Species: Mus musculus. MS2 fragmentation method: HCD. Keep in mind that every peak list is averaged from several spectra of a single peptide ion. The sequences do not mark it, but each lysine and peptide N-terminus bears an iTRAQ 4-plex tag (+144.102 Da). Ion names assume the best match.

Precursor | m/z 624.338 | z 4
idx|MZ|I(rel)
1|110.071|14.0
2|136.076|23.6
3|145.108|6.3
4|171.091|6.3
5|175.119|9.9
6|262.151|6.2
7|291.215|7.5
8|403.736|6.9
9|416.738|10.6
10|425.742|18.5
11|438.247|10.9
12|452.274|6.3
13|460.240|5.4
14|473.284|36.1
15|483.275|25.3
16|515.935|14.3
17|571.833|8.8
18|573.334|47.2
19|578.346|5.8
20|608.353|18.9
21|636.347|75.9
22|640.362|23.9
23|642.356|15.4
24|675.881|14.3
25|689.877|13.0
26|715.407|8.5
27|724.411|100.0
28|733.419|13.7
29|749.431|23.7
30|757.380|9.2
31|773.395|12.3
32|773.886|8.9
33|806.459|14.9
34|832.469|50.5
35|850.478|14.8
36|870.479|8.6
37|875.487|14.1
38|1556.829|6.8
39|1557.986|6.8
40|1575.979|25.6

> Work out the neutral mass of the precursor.
2493.323 Da, found by subtracting 1.00728 from the m/z and multiplying the difference by 4.

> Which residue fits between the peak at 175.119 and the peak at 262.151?
They sit 87.032 apart, and that matches serine (S) (residue mass 87.032).

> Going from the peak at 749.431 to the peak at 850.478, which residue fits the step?
Here the gap is 101.047, a match for threonine (T) with its residue mass of 101.048.

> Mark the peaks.
| m/z | ion |
|---|---|
| 724.411 | y12-H3PO4++ |
| 636.347 | b4+ |
| 832.469 | b6-H2O+ |
| 573.334 | y5+ |
| 473.284 | b3+ |
| 640.362 | y10-H3PO4++ |
| 749.431 | b5+ |
| 136.076 | Y immonium |
| 608.353 | a4+ |
| 642.356 | y6-H3PO4+ |
| 806.459 | PAHKLD internal |
| 850.478 | b6+ |
| 515.935 | y12+++ |
| 675.881 | y11-H3PO4++ |
| 110.071 | H immonium |
| 773.395 | y12++ |
| 175.119 | y1+ |
| 757.380 | y7-H3PO4+ |
| 773.886 | y12++ isotope |
| 571.833 | y9-H3PO4++ |
| 145.108 | tag ion |
| 262.151 | y2+ |
| 578.346 | PAHK internal |

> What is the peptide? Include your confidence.
ITNYLTVPAHKLDS(+79.97)PTLSR (0.99)

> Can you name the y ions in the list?
y1, y2, y5 and y12.

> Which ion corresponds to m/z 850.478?
m/z 850.478 is identified as b6+, representing the first 6 residues (ITNYLT), charge 1+.